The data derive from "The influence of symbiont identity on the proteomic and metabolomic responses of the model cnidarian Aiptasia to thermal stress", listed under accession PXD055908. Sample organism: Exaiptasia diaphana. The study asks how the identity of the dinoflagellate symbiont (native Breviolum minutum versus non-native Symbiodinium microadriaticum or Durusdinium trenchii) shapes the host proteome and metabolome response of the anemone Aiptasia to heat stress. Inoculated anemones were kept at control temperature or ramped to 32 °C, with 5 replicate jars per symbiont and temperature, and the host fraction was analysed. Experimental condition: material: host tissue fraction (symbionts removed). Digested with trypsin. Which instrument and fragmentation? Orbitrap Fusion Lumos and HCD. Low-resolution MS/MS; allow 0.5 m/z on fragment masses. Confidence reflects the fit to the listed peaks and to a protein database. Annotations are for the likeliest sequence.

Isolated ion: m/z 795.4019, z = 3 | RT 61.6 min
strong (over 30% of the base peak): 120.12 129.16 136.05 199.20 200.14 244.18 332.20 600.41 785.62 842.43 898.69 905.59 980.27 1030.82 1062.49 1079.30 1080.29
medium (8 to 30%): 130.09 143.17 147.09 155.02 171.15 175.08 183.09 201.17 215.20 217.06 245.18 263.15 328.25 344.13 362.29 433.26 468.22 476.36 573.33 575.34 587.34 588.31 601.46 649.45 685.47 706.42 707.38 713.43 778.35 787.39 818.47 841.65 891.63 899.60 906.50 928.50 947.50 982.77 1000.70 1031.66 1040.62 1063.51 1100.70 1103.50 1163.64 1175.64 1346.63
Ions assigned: 175.08: y1 | 587.34: y5 | 818.47: y7 | 947.50: y8 | 1062.49: y9 | 1175.64: y10 | 685.47: y11++ | 785.62: y13++ | 898.69: y15++ | 980.27: y16++ | 1030.82: y17++ | 1079.30: y18++ | 928.50: b8 | 344.13: y3-NH3 | 200.14: a2 | 136.05: Imm-Y | 1063.51: y9 M+1
Candidates, best first:
* NIPTYIILSH(cam)IDEAC(cam)PEVSR (confidence 75%)
* another sequence or form (confidence 25%)